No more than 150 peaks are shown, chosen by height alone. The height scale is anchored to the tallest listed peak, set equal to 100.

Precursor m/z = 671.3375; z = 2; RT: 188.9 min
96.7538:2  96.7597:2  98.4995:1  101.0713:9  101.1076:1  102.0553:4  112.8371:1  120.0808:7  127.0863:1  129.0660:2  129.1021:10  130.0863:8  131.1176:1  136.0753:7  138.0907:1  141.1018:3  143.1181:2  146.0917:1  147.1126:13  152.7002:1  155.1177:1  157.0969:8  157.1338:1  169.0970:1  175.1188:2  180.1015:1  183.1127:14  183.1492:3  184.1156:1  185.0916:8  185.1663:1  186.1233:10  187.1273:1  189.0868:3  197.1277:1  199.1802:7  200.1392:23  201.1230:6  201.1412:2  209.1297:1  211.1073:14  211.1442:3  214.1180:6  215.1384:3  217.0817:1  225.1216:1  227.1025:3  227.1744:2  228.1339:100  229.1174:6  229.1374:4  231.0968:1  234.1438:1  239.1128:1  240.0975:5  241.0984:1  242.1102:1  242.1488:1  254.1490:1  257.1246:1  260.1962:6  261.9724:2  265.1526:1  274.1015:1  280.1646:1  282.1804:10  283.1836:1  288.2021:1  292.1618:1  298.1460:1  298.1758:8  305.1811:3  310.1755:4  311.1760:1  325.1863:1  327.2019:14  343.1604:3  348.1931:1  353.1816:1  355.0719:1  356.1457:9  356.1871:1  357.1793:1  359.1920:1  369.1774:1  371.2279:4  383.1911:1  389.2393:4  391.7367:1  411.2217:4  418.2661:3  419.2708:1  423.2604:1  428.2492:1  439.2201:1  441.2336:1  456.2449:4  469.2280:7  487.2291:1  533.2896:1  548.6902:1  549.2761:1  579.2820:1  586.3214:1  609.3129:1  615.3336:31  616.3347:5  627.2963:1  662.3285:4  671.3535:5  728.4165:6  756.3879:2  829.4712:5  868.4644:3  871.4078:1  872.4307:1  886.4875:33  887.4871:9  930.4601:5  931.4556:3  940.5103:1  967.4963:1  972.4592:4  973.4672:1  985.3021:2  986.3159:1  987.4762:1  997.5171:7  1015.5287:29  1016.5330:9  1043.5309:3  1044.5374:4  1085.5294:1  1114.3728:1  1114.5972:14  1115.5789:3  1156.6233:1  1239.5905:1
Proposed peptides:
- QQITDFGYEIK (90%)
Precursor mass error: -0.6 ppm; Protein: Mannosyl-oligosaccharide glucosidase (TRIADDRAFT_19077, B3RIA9); Precursor neutral mass: 1340.660 Da; Residues the ladder does not order: G7-Y8
Identified fragments: 147.1126 is y1, 129.1021 is y1-18, 101.0713 is a1, 130.0863 is y1-17, 136.0753 is imm(Y), 120.0808 is imm(F), 260.1962 is y2, 240.0975 is b2-17, 972.4592 is y8, 102.0553 is imm(E), 389.2393 is y3, 371.2279 is y3-18, 662.3285 is prec-18^2+, 756.3879 is y6, 239.1128 is b2-18, 257.1246 is b2, 973.4672 is y8 13C, 353.1816 is b3-17, 609.3129 is y5, 871.4078 is y7, 1085.5294 is y9, 101.1076 is imm(K), 241.0984 is b2-17 13C

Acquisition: Organism of origin: Trichoplax sp. H2. Proteolysis was carried out with trypsin. Precursors were fragmented using HCD; instrument: Q Exactive.